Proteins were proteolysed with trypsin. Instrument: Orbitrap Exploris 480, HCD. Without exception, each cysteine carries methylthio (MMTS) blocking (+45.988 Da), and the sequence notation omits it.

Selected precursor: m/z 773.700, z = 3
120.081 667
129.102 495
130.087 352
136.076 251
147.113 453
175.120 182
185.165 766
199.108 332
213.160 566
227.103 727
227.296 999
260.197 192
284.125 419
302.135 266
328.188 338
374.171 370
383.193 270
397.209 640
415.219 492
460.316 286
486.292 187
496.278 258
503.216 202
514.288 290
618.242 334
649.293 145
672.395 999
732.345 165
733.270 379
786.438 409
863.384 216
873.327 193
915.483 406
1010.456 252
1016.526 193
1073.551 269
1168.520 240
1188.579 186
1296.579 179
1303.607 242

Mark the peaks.
147.113 (y1 +K) | 260.197 (y2 +L) | 460.316 (y4 +SI) | 672.395 (y6 +PD) | 786.438 (y7 +N) | 915.483 (y8 +E) | 1016.526 (y9 +T) | 1073.551 (y10 +G) | 1188.579 (y11 +D) | 1303.607 (y12 +D) | 213.160 (b2 +IV) | 328.188 (b3 +D) | 415.219 (b4 +S) | 514.288 (b5 +V) | 129.102 (y1-H2O) | 130.087 (y1-NH3) | 397.209 (b4-H2O) | 496.278 (b5-H2O) | 185.165 (a2) | 486.292 (a5) | 199.108 (internal PE-CO) | 227.103 (internal PE) | 284.125 (internal VDS-H2O) | 302.135 (internal VDS) | 374.171 (internal PEF) | 503.216 (internal PEFE) | 618.242 (internal PEFED) | 733.270 (internal PEFEDD) | 120.081 (Imm-F)

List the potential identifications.
IVDSVPEFEDDGTENPDSILK
Certainty: very high
Other candidates: n/a

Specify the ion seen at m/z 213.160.
The peak at m/z 213.160 belongs to b2, i.e. the first 2 residues (IV), charge 1+.

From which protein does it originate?
E3 UFM1-protein ligase 1 homolog (At3g46220, Q9LX73), residues 493 to 513; the same sequence is also encoded elsewhere (other genes: 3).

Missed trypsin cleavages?
None present.